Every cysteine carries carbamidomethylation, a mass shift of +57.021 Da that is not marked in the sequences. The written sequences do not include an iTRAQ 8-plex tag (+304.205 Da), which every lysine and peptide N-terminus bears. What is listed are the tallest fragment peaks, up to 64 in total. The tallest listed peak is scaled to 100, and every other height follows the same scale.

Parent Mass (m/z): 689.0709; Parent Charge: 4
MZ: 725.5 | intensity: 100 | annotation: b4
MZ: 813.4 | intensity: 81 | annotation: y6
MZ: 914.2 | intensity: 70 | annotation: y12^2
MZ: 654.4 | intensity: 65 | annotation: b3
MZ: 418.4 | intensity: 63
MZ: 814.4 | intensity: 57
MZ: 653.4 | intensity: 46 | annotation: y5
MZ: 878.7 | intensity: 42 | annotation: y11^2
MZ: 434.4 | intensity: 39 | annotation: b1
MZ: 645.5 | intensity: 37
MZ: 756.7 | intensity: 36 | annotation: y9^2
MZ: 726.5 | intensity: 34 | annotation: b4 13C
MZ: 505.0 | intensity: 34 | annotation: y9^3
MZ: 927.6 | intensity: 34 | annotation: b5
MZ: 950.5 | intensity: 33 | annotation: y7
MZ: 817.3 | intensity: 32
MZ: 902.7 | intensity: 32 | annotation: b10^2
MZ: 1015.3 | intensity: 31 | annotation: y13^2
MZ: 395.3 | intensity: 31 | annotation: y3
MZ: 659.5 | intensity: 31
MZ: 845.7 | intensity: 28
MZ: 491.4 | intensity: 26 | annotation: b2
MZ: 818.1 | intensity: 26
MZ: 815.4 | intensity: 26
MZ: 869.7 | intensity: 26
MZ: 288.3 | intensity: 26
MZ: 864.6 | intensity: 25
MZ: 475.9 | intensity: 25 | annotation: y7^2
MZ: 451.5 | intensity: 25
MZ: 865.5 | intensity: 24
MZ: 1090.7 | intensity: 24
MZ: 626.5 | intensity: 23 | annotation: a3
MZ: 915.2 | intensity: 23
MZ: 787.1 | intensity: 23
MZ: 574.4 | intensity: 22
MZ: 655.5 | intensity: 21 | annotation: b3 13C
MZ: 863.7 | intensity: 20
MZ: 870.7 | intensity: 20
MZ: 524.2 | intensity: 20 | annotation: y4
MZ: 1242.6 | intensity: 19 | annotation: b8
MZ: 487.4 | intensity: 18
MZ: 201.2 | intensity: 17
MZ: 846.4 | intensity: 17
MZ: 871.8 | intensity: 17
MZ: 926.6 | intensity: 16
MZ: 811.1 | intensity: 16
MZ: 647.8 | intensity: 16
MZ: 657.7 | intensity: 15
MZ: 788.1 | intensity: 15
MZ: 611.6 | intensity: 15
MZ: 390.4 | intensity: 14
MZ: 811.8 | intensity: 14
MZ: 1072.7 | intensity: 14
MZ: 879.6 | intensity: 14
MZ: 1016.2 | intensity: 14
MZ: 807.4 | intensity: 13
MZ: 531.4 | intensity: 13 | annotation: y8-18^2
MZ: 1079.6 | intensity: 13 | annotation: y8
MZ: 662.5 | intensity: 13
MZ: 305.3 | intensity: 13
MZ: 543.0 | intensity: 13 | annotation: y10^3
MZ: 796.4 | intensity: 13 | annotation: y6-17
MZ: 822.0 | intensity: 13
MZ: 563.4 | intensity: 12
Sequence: EGYAW(ox)AEDKEHCEEYGR
Reliability: 90%
Cleavages seen: 14 of 16
From protein: RNA-splicing ligase RtcB homolog (Rtcb, Q6AYT3)
Position in protein: 182-198
Precursor neutral mass: 2752.254 Da

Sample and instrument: This one is from Rattus rattus. The proteins had been digested by trypsin. The instrument was LTQ Orbitrap Velos, and the fragmentation method was CID. MS2 resolution: low (0.5 m/z tolerance).